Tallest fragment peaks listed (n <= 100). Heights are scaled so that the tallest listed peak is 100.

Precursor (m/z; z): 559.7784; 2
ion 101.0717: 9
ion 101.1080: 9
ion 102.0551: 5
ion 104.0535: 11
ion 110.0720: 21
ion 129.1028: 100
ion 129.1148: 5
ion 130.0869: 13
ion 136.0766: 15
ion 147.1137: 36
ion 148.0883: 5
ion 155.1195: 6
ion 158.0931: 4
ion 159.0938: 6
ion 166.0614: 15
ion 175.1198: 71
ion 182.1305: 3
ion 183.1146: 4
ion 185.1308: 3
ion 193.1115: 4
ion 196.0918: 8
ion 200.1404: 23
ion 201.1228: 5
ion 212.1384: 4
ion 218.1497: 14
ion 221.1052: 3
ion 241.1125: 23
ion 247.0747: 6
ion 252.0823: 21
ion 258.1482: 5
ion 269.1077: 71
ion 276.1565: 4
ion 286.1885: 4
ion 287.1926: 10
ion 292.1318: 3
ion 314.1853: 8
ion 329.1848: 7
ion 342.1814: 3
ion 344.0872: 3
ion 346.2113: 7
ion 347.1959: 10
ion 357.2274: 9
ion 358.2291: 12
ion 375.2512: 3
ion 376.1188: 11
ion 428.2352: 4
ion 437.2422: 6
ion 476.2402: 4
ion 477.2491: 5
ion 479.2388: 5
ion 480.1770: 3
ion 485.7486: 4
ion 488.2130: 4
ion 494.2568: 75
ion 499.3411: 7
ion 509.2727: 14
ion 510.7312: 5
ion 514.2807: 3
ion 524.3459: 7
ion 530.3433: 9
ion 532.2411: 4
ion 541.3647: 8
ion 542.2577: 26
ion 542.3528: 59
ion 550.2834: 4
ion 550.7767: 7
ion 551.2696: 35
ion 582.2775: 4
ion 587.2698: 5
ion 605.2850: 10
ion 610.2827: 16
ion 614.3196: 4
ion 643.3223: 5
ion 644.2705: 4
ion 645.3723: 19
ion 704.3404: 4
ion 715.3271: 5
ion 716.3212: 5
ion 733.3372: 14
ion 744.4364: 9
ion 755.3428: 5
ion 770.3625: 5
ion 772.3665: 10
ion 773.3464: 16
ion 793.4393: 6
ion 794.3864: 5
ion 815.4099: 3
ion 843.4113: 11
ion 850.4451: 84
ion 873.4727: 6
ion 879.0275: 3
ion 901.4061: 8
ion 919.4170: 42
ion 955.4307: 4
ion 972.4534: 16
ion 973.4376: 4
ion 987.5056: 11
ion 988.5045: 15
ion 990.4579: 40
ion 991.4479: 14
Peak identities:
y1 +K: 147.1137
y2 +E: 276.1565
y3 +A: 347.1959
y4 +E: 476.2402
y5 +E: 605.2850
y6 +Q: 733.3372
y7 +W: 919.4170
y8 +A: 990.4579
b2 +KA: 200.1404
b4 +WQ: 514.2807
b5 +E: 643.3223
b6 +E: 772.3665
b7 +A: 843.4113
b8 +E: 972.4534
y1-H2O: 129.1028
y1-NH3: 130.0869
y2-H2O: 258.1482
y3-H2O: 329.1848
y5-H2O: 587.2698
y6-H2O: 715.3271
y6-NH3: 716.3212
y7-H2O: 901.4061
y8-NH3: 973.4376
b2-H2O: 182.1305
b2-NH3: 183.1146
b6-NH3: 755.3428
b8-NH3: 955.4307
a1: 101.1080
a3: 358.2291
a7: 815.4099
p-H2O++: 550.7767
p-NH3++: 551.2696
Imm-Q: 101.0717
Imm-E: 102.0551
Imm-W: 159.0938
Sequences that fit:
1. KAWQEEAEK (0.99)
PTMs: none; Formula: C49H75N13O17; Matched intensity: 36%; Bonds covered: 8 of 8; Protein match: VWA containing CoxE protein (DEACI_0221, A0A8S0W9V6); Observed mass: 1117.542 Da; Order not fixed by the main ion series: none

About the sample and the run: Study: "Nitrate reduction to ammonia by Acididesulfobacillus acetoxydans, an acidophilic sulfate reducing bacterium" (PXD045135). The sample originates from Acididesulfobacillus acetoxydans. Proteolysis: trypsin. MS/MS on Orbitrap Exploris 480, fragmentation by HCD.